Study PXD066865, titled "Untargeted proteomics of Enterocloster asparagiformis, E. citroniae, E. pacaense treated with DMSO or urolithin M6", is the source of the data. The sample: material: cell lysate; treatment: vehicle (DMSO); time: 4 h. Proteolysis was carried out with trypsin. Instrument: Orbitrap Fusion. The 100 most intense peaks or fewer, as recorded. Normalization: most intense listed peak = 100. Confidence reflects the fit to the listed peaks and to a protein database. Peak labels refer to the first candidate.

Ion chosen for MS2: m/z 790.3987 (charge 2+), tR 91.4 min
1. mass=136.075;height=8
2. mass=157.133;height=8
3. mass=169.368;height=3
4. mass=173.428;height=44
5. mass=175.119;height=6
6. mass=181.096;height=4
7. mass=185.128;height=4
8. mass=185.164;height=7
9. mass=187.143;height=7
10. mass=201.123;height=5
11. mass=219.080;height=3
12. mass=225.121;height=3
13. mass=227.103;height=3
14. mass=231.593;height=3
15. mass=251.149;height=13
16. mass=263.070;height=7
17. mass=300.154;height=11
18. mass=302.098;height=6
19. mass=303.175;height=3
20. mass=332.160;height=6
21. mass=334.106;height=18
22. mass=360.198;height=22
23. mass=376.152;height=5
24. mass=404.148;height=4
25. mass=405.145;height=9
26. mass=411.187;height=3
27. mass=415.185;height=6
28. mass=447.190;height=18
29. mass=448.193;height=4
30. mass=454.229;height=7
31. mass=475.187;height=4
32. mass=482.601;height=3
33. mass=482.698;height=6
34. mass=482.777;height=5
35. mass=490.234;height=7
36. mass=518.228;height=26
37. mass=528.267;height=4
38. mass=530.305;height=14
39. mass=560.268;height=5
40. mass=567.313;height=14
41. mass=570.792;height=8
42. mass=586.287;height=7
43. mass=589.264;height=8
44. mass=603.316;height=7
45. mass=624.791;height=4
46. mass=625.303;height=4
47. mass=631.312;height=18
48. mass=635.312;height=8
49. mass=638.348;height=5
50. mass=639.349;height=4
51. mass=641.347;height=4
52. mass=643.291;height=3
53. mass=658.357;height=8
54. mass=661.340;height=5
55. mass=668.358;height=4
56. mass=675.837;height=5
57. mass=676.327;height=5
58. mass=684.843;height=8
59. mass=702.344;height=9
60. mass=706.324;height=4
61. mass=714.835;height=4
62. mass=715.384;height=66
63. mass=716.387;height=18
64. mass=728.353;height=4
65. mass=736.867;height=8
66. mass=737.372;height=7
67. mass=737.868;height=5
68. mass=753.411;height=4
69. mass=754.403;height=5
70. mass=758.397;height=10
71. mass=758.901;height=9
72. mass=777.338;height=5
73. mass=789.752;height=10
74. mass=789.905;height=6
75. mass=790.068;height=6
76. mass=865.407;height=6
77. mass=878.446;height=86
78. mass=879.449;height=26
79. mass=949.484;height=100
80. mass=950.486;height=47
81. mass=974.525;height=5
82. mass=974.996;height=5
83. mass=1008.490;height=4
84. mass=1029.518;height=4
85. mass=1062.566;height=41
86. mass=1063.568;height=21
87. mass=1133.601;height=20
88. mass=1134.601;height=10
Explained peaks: y1 +R 175.119 | y3 +GA 303.175 | y4 +G 360.198 | y6 +GI 530.305 | y7 +Q 658.357 | y8 +G 715.384 | y9 +Y 878.446 | y10 +A 949.484 | y11 +L 1062.566 | y12 +A 1133.601 | y12++ 567.313 | b2 +AL 185.128 | b3 +D 300.154 | b4 +M[Oxidation] 447.190 | b5 +A 518.228 | b6 +L 631.312 | b7 +A 702.344 | b8 +Y 865.407 | b5-CH4SO 454.229 | b7-CH4SO 638.348 | a2 157.133 | a5 490.234 | a6 603.316 | parent-CH4SO++ 758.397 | int. M[Oxidation]A 219.080 | int. DM[Oxidation] 263.070 | int. M[Oxidation]AL 332.160 | int. DM[Oxidation]A 334.106 | int. LDM[Oxidation] 376.152 | immonium Y 136.075 | b4 isotope 448.193 | b7-CH4SO isotope 639.349 | y8 isotope 716.387 | parent-CH4SO++ isotope 758.901 | y9 isotope 879.449 | y10 isotope 950.486 | y11 isotope 1063.568 | y12 isotope 1134.601
Interpretation: ALDM[Oxidation]ALAYGQGIGGAR 99%
Chemical formula: C67H110N20O22S | Bonds covered: 12 of 15 | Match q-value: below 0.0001 | Precursor neutral mass: 1578.783 Da